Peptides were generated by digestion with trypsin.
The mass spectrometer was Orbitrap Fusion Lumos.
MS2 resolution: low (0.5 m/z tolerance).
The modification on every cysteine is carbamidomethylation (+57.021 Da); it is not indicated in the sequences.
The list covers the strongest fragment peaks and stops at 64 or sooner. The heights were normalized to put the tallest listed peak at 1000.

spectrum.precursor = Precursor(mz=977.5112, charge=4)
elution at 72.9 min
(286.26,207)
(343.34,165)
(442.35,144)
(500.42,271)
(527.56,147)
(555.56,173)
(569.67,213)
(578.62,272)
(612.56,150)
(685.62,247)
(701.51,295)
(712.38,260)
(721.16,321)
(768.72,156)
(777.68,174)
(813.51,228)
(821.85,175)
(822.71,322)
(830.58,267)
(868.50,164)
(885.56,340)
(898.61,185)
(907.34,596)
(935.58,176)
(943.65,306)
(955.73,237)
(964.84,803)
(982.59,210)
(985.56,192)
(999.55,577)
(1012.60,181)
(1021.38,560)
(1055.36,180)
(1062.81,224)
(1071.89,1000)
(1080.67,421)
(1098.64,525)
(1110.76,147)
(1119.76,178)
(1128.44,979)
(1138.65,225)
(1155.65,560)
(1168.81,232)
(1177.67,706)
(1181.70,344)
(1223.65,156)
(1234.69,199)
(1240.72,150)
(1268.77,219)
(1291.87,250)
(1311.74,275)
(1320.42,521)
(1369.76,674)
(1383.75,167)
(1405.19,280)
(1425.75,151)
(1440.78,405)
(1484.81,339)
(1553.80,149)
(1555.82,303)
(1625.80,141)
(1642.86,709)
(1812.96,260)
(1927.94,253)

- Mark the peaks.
  701.51 [y6] | 830.58 [y7 +E] | 943.65 [y8 +L] | 1080.67 [y9 +H] | 1181.70 [y10 +T] | 1369.76 [y12 +GM] | 685.62 [y12^2] | 1484.81 [y13 +D] | 1555.82 [y14 +A] | 1642.86 [y15 +S] | 1812.96 [y17 +GI] | 907.34 [y17^2] | 1927.94 [y18 +D] | 1021.38 [y19^2 +I] | 1071.89 [y20^2 +T] | 1128.44 [y21^2 +L] | 1177.67 [y22^2 +V] | 1291.87 [y24^2 +DI] | 1320.42 [y25^2 +G] | 885.56 [b10] | 999.55 [b11 +N] | 500.42 [b11^2] | 1098.64 [b12 +V] | 1155.65 [b13 +G] | 578.62 [b13^2] | 1268.77 [b14 +I] | 1440.78 [b16 +GD] | 721.16 [b16^2] | 1553.80 [b17 +I] | 777.68 [b17^2] | 813.51 [y7-NH3] | 1625.80 [y15-NH3] | 1168.81 [y22-H2O^2] | 868.50 [b10-NH3] | 1138.65 [b13-NH3] | 1240.72 [a14] | 1062.81 [y20-H2O^2 or y9-H2O] | 1405.19 [y27^2 or b30-H2O^2]

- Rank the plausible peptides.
  LSDGGKAANANVGIGDIVLTIDGISADGMTHLEAQNKIK
Confidence: 99%
Other contenders: nothing close